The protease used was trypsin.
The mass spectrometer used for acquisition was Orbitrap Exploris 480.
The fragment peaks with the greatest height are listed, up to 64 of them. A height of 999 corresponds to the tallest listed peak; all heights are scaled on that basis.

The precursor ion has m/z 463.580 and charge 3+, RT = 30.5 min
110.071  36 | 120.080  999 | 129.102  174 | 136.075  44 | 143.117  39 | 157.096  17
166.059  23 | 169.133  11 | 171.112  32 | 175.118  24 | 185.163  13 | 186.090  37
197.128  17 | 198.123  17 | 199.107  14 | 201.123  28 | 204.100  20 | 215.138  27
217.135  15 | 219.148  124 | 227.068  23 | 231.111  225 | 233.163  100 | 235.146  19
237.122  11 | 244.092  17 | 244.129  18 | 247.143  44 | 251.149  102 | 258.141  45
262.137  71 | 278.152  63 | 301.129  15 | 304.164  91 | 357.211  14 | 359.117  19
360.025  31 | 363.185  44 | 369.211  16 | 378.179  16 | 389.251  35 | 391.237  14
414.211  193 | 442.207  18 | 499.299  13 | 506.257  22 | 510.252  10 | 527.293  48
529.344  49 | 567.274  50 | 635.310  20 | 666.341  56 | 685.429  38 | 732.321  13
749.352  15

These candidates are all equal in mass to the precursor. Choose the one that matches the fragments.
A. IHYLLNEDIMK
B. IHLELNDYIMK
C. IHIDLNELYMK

IHYLLNEDIMK, choice A. Matched b and y ions: 8 for A, 4 for B and 2 for C.

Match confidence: firm
Peaks accounted for: 110.07 is imm. H; 129.10 is y1-H2O; 136.08 is imm. Y; 251.15 is b2; 278.15 is y2; 391.24 is y3; 414.21 is b3; 499.30 is a4; 506.26 is y4; 527.29 is b4; 635.31 is y5; 732.32 is y6-NH3; 749.35 is y6